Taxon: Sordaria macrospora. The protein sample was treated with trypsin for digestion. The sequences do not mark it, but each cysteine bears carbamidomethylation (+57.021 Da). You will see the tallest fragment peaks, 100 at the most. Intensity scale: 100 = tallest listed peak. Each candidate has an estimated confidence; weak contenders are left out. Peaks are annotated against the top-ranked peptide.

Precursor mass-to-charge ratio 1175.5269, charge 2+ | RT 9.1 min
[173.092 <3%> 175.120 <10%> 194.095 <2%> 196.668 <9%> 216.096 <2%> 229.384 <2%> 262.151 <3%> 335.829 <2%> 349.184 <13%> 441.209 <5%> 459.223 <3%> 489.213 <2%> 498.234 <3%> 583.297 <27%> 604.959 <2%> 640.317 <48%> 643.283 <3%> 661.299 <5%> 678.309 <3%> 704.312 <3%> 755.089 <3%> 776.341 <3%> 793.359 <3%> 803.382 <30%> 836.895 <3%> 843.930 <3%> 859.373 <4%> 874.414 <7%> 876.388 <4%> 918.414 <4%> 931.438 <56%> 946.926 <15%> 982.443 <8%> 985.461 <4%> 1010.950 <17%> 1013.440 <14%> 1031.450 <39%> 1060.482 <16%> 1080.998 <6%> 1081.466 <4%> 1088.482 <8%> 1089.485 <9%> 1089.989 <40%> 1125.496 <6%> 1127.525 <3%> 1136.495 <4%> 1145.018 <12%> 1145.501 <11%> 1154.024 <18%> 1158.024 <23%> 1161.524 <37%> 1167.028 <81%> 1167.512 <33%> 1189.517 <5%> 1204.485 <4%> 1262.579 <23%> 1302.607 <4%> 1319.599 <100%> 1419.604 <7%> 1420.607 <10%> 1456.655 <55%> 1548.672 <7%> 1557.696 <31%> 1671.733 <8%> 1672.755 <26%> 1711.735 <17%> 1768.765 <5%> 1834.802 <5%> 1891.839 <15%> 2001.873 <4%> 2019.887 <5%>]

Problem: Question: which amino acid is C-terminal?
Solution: R = arginine.

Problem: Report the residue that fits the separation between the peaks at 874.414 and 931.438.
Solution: Delta = 57.024; match: glycine (G) (residue mass 57.021).

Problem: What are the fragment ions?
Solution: 175.120: y1 +R, 262.151: y2 +S, 349.184: y3 +S, 583.297: y5 +PH, 640.317: y6 +G, 803.382: y7 +Y, 874.414: y8 +A, 931.438: y9 +G, 1060.482: y10 +E, 1161.524: y11 +T, 1262.579: y12 +T, 1319.599: y13 +G, 1456.655: y14 +H, 1557.696: y15 +T, 1671.733: y16 +N, 1834.802: y17 +Y, 1891.839: y18 +G, 2019.887: y20 +GA, 1089.485: y22^2 +GT, 173.092: b2 +TA, 459.223: b6, 793.359: b9 +GYN, 1031.450: b11 +TH, 1088.482: b12 +G, 1189.517: b13 +T, 1419.604: b15 +TE, 2001.873: b21, 441.209: b6-18, 498.234: b7-18, 661.299: b8-18, 876.388: b10-18, 1013.440: b11-18, 1167.028: parent-17^2, 216.096: internal NT, 1420.607: b15 M+1

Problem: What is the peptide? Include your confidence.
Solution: TAGTGAGYNTHGTTEGAYGPHSSR
Confidence in the match: very strong, 99%
Runners-up: none found

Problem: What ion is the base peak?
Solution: Peak m/z 1319.599 -> y13: the last 13 residues (GTTEGAYGPHSSR), charge 1+.